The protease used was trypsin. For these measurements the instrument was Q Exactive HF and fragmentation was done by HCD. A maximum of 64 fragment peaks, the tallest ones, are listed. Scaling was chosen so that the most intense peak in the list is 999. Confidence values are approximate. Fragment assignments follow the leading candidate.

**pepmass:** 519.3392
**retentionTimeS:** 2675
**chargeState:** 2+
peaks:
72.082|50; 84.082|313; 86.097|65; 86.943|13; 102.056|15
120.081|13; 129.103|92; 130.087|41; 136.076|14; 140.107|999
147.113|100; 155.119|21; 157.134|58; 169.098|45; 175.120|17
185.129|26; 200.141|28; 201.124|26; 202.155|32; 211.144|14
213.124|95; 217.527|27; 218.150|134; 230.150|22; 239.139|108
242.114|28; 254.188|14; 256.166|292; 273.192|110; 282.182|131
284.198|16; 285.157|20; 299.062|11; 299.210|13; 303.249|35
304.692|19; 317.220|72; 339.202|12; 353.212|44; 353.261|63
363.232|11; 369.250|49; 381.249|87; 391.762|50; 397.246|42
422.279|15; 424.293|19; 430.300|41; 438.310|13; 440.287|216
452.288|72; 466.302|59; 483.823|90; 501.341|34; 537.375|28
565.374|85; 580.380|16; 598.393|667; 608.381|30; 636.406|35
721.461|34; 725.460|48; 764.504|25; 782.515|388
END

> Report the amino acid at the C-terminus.
It is lysine (K).

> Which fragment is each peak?
147.113 is y1, 218.150 is y2, 317.220 is y3, 430.300 is y4, 501.341 is y5, 598.393 is y6, 782.515 is y7, 391.762 is y7(2+), 483.823 is y8(2+), 256.166 is b2, 440.287 is b3, 608.381 is b5, 304.692 is b5(2+), 721.461 is b6, 129.103 is y1-H2O, 130.087 is y1-NH3, 200.141 is y2-H2O, 201.124 is y2-NH3, 299.210 is y3-H2O, 239.139 is b2-NH3, 422.279 is b3-H2O, 580.380 is a5, 157.134 is int. AL-CO, 169.098 is int. PA, 185.129 is int. AL, 254.188 is int. K[Propionyl]P-CO, 282.182 is int. K[Propionyl]P, 284.198 is int. ALV, 369.250 is int. K[Propionyl]K[Propionyl], 381.249 is int. PALV, 452.288 is int. PALVA, 466.302 is int. K[Propionyl]K[Propionyl]P, 72.082 is imm(V), 84.082 is imm(K-NH3), 86.097 is imm(L/I)

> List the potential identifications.
- AK[Propionyl]K[Propionyl]PALVAK: 90%

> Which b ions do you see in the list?
b2, b3, b5 and b6.

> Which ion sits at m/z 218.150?
The signal at m/z 218.150 corresponds to y2, namely the last 2 residues (AK), charge 1+.

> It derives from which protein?
Elongation factor 1-delta (EEF1D, P29692), residues 187 to 195 (shared; other genes: 1).